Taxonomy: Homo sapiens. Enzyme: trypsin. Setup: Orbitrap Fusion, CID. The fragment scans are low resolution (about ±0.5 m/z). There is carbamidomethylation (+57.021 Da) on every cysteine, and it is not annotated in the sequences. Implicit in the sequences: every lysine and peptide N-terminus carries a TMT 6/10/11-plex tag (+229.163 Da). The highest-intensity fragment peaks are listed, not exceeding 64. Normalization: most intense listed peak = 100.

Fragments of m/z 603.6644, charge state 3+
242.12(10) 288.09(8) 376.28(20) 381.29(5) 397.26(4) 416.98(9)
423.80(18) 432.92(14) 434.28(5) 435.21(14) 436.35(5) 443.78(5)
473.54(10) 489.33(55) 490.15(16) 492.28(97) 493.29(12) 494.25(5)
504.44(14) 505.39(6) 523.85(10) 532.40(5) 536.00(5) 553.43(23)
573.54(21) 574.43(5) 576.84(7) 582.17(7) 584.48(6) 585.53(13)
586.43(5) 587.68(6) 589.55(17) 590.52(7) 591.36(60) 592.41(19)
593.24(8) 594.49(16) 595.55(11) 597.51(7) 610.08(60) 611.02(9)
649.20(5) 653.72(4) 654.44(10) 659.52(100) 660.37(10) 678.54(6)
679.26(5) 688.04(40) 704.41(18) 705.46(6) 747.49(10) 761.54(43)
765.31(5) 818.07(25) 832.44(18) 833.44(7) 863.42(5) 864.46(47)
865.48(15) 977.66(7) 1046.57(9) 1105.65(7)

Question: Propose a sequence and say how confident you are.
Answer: DGEFSVLQLVGM[Oxidation]LR - 0.99

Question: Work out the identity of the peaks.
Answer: 659.52 is b10 2+, 492.28 is y4, 610.08 is b9 2+, 591.36 is y5, 489.33 is b7 2+, 864.46 is b6, 761.54 is b12 2+, 688.04 is b11 2+, 818.07 is b13 2+, 553.43 is b8 2+, 592.41 is y5 13C, 832.44 is y7, 704.41 is y6, 865.48 is b6 13C, 435.21 is y3, 432.92 is b6 2+, 493.29 is y4 13C, 473.54 is y8 2+, 416.98 is y7 2+, 288.09 is y2, 833.44 is y7 13C, 1105.65 is b8, 977.66 is b7, 705.46 is y6 13C, 765.31 is b5, 436.35 is y3 13C

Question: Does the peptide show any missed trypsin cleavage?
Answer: No, none.

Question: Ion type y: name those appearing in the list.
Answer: y2, y3, y4, y5, y6, y7 and y8.

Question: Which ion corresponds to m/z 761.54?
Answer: m/z 761.54 is assigned as b12 2+, that is, the first 12 residues (DGEFSVLQLVGM), charge 2+.